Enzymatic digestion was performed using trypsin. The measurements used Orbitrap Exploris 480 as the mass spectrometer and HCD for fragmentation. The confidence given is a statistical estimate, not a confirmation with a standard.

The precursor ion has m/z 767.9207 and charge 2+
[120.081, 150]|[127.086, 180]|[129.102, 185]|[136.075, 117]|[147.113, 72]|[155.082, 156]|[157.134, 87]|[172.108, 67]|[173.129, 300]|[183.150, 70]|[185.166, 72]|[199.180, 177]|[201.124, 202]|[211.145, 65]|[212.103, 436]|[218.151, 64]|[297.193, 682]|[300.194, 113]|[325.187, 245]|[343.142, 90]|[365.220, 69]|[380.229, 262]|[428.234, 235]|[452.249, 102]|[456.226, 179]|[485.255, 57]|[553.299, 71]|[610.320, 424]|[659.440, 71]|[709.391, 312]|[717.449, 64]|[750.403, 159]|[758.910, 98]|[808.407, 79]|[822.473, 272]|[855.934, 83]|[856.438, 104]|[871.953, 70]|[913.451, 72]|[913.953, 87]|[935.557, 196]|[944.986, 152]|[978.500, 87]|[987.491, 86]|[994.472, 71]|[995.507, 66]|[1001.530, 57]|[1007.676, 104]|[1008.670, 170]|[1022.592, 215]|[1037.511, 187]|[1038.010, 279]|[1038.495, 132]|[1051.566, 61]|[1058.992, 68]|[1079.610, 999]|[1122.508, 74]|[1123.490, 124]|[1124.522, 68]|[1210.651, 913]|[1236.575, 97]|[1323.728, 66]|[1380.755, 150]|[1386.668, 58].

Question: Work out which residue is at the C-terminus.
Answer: Lysine, symbol K.

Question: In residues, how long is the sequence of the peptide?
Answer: A total of 16 residues.

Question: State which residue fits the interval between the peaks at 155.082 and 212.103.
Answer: Taking the difference yields 57.021, in agreement with glycine (G), residue mass 57.021.

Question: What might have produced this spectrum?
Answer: {"GPGLMGSLLVGTSFAK": "99%"}

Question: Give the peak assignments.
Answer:
- y1+ +K, 147.113
- y2+ +A, 218.151
- y3+ +F, 365.220
- y4+ +S, 452.249
- y5+ +T, 553.299
- y6+ +G, 610.320
- y7+ +V, 709.391
- y8+ +L, 822.473
- y9+ +L, 935.557
- y10+ +S, 1022.592
- y11+ +G, 1079.610
- y12+ +M, 1210.651
- y13+ +L, 1323.728
- y14+ +G, 1380.755
- b2+ +GP, 155.082
- b3+ +G, 212.103
- b4+ +L, 325.187
- b5+ +M, 456.226
- y1-H2O+, 129.102
- y2-NH3+, 201.124
- a2+, 127.086
- a4+, 297.193
- a5+, 428.234
- precursor-H2O++, 758.910
- immonium F, 120.081

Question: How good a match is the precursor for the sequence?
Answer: A theoretical m/z of 767.9185 puts the error at +2.8 ppm.

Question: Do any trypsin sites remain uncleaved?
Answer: The peptide contains none.

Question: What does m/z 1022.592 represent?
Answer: m/z 1022.592 is assigned as y10+, that is, the last 10 residues (SLLVGTSFAK), charge 1+.